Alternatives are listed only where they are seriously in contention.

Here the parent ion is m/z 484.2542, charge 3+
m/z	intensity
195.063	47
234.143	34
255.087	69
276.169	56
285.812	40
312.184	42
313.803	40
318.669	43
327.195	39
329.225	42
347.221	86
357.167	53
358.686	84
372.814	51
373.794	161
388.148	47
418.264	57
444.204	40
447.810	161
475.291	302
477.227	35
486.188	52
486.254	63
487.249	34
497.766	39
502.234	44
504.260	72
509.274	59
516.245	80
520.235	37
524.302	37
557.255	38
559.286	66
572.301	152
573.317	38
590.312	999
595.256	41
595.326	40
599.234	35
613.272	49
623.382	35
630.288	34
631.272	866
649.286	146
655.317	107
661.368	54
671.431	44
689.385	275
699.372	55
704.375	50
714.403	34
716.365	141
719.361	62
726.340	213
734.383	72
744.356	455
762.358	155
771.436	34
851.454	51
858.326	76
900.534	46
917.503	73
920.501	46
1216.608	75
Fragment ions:
- 234.143: y2
- 418.264: y4
- 475.291: y5
- 590.312: y6
- 689.385: y7
- 917.503: y9
- 649.286: b5
- 762.358: b6
- 572.301: y6-H2O
- 388.148: b3-H2O
- 516.245: b4-H2O
- 631.272: b5-H2O
- 744.356: b6-H2O
- 276.169: FK internal
Call: EEFKDIVDGALSK (confidence 99%)
Modifications: none
Theoretical neutral mass: 1449.7351 Da
Precursor error: +3.9 ppm
Intensity explained: 55%
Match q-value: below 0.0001
Protein match: Nickel-dependent hydrogenase, large subunit (Fjoh_3907, A5FD05)
Position in protein: 401-413
Taxon: Flavobacterium johnsoniae
Observed mass: 1449.741 Da

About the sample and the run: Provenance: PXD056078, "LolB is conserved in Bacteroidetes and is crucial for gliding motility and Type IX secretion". The sample comes from Flavobacterium johnsoniae. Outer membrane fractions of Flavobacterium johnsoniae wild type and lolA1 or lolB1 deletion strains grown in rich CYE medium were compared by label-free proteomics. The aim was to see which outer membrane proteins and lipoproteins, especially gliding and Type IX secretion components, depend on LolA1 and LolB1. Proteolytic enzyme: trypsin. The mass spectrometer was timsTOF Pro.